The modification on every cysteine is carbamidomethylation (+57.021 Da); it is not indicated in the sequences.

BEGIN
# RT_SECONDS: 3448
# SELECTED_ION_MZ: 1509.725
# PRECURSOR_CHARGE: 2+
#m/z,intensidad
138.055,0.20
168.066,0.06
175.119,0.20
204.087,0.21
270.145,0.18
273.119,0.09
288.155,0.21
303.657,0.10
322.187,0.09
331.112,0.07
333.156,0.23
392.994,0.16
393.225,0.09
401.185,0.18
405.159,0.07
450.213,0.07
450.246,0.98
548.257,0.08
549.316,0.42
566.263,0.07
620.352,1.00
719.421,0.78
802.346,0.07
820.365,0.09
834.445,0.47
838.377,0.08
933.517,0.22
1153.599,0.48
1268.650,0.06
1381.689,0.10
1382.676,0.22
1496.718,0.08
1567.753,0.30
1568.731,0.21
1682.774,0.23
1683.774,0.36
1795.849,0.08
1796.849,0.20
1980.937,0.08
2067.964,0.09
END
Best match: SLSMFGQSISGQIDADNNGYVDVAVGAFR
Conf.: 90%
Other possibilities: -
Theoretical neutral mass: 3017.4189 Da; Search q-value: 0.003; Source protein: Integrin alpha-4 (ITGA4, P13612); Species: Homo sapiens; Observed mass: 3017.435 Da; Order taken from the database: S1-S3, M4-F5, G6-S8, G11-Q12, G19-Y20
Annotation:
175.119 y1
322.187 y2
393.225 y3
450.246 y4
549.316 y5
620.352 y6
719.421 y7
834.445 y8
933.517 y9
1153.599 y11
1381.689 y13
1496.718 y14
1567.753 y15
1682.774 y16
1795.849 y17
1980.937 y19
2067.964 y20
288.155 b3
566.263 b5
838.377 b8
270.145 b3-H2O
401.185 b4-H2O
548.257 b5-H2O
820.365 b8-H2O
273.119 GQS internal
333.156 FGQ internal
1683.774 y16 iso1

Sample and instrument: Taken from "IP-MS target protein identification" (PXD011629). The sample: material: SDS-PAGE gel band of immunoprecipitate; treatment: immunoprecipitation with monoclonal antibody; extract: antibody pull-down, in-gel digest. Proteolysis was carried out with trypsin. The method of fragmentation was HCD.